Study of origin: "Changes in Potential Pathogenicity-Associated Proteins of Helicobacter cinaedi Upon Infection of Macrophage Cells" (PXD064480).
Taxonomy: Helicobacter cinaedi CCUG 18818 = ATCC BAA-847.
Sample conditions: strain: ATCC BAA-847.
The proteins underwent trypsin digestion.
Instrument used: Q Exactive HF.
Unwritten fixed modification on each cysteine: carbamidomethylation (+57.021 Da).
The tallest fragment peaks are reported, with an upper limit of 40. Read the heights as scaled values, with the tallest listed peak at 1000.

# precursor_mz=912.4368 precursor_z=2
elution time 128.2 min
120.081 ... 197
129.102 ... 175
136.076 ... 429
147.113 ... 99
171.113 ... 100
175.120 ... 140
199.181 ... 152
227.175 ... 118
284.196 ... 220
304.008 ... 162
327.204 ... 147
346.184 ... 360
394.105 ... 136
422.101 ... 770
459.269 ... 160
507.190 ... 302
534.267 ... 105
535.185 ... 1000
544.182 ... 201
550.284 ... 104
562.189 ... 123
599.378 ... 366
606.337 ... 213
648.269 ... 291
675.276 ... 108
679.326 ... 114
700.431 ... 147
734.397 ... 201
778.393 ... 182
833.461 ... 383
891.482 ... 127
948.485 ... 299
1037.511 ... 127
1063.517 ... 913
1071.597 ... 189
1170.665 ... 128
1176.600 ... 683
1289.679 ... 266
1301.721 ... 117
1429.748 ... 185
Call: (ac)-MNDSALIMLTSAWSNK, toss-up
Ion assignments: y1-H2O (129.10), y1 (147.11), y4 (534.27), y9 (1037.51)